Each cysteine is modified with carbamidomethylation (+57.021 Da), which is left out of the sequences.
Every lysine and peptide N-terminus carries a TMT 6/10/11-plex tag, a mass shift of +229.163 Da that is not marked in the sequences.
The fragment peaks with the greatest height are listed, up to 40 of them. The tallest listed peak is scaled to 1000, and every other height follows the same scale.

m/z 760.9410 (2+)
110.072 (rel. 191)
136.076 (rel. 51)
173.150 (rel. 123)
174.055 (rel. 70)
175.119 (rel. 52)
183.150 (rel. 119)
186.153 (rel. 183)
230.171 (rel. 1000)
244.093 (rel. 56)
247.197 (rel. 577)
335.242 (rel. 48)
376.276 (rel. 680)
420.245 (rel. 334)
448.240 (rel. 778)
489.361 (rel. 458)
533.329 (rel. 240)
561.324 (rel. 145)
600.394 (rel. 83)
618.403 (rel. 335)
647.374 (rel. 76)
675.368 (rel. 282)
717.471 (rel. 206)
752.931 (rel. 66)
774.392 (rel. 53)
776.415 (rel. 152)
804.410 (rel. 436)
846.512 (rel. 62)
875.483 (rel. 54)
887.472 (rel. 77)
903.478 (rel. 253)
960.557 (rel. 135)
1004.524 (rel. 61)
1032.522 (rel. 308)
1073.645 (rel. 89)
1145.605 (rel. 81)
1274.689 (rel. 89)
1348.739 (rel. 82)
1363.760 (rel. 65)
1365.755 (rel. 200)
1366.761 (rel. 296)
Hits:
1) W(diox)LNEVELK (90%)
Modifications: dioxidation on W1
Chemical formula: C64[13C]8H115N13[15N]2O20
Theoretical neutral mass: 1519.8652 Da
Intensity explained: 73%
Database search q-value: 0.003
Protein match: Dystrophin (Dmd, P11531)
Protein positions: 1283-1290
Taxon: Mus musculus
Observed mass: 1519.867 Da
Residues the ladder does not order: none
Identified fragments: intact tag = 230.17, NE internal = 244.09, y1 = 376.28, a1 = 420.25, b1 = 448.24, y2 = 489.36, a2 = 533.33, b2 = 561.32, y3-H2O = 600.39, y3 = 618.40, a3 = 647.37, b3 = 675.37, y4 = 717.47, a4 = 776.42, b4 = 804.41, y5 = 846.51, a5 = 875.48, b5 = 903.48, y6 = 960.56, a6 = 1004.52, b6 = 1032.52, y7 = 1073.65, b7 = 1145.61

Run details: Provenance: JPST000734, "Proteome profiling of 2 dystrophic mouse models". The sample was prepared from Mus musculus. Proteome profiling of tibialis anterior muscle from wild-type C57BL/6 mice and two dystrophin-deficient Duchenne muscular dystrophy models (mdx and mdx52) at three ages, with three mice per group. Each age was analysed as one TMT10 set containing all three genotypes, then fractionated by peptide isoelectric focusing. The sample: strain: C57BL/6 background; material: tibialis anterior muscle; health: mixed: healthy and Duchenne muscular dystrophy models; time: 80 weeks of age; multiplexed genotypes: wild type, mdx, mdx52 (3 mice each); fraction: IEF fraction 57. Proteolytic enzyme: trypsin. Fragment spectra were generated by HCD and measured on Q Exactive.